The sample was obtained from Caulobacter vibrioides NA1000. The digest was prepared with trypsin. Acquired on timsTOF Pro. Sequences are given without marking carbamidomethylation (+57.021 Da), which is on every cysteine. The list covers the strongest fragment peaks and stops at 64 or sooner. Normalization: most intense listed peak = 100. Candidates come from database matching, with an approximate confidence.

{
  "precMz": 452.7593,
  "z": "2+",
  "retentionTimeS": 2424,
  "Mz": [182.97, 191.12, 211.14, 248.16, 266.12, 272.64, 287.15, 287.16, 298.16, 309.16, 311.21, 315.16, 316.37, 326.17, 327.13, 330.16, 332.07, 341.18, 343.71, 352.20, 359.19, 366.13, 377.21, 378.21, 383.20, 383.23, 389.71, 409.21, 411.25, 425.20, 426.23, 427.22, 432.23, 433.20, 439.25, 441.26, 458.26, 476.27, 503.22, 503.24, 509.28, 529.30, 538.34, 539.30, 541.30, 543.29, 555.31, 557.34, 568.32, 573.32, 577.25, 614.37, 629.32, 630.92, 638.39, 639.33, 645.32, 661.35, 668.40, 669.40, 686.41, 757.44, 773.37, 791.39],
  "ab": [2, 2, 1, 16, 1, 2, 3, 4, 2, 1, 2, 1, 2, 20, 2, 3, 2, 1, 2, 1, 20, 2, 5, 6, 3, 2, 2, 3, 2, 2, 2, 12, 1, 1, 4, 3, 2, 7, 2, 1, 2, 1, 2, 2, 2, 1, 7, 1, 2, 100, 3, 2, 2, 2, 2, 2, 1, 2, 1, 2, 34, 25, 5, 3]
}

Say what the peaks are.
248.16 = y2+ | 377.21 = y3+ | 476.27 = y4+ | 573.32 = y5+ | 287.16 = y5++ | 686.41 = y6+ | 343.71 = y6++ | 757.44 = y7+ | 359.19 = y3-H2O+ | 458.26 = y4-H2O+ | 555.31 = y5-H2O+ | 668.40 = y6-H2O+ | 191.12 = a2+ | 211.14 = internal LP | 326.17 = internal PVE | 330.16 = internal VET | 427.22 = internal PVET | 439.25 = internal LPVE

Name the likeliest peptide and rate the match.
FALPVETK (prob. 0.99)